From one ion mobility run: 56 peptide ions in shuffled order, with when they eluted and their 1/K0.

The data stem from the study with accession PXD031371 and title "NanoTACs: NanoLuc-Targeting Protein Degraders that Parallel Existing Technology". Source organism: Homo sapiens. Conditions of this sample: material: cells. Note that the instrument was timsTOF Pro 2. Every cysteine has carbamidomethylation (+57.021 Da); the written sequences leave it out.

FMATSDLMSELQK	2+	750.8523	90.6	0.987
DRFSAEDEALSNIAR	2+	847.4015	74.0	1.022
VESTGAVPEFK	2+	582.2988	53.1	0.879
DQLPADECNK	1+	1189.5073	35.2	1.526
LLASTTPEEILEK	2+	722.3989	79.9	0.991
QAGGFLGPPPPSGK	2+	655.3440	54.3	0.906
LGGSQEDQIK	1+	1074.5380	34.8	1.438
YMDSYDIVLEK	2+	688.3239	80.8	0.960
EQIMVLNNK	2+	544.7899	52.6	0.854
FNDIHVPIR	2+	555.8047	57.3	0.879
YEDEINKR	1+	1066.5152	12.8	1.436
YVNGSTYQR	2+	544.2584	15.3	0.841
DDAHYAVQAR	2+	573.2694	33.7	0.875
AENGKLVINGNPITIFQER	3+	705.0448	90.6	0.861
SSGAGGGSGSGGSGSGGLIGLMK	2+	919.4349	70.4	1.059
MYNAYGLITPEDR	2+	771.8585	79.5	0.987
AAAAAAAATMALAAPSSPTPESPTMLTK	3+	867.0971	91.3	1.051
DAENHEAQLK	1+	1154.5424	12.2	1.517
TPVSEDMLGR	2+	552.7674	53.9	0.840
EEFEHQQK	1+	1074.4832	11.4	1.439
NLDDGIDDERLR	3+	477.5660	55.4	0.777
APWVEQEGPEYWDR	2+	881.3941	84.3	1.049
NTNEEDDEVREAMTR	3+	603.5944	49.4	0.848
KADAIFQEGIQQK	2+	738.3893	50.9	0.977
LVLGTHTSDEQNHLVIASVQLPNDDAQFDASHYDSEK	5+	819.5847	89.2	1.010
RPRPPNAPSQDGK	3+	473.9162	11.7	0.788
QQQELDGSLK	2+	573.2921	39.5	0.876
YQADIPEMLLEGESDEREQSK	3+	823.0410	89.8	1.000
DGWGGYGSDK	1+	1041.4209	46.7	1.407
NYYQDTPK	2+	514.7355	36.3	0.851
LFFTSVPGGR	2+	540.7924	76.2	0.834
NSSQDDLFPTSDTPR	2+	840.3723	64.3	1.032
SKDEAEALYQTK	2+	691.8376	39.5	0.930
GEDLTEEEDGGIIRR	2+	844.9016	56.6	1.045
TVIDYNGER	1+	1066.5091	43.6	1.444
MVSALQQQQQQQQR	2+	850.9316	39.8	1.017
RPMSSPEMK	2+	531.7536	13.1	0.815
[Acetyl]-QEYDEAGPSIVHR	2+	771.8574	52.7	0.984
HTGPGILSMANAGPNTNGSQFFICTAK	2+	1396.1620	91.9	1.312
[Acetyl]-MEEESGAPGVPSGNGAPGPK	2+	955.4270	68.1	1.075
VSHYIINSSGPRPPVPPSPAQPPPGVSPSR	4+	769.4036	71.0	0.926
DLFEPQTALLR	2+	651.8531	93.1	0.930
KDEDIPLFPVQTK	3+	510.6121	74.7	0.738
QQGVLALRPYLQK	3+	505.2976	69.3	0.848
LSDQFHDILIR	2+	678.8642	74.3	0.946
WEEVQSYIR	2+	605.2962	69.0	0.896
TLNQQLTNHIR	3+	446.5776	44.7	0.734
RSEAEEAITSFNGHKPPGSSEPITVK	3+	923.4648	64.2	0.992
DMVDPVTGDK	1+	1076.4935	51.5	1.442
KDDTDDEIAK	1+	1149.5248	12.2	1.506
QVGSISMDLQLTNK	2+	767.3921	80.1	0.991
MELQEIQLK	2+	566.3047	72.1	0.895
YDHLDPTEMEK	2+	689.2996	50.9	0.932
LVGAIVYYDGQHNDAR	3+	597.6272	62.0	0.883
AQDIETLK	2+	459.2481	39.7	0.798
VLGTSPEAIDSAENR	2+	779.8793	56.9	0.985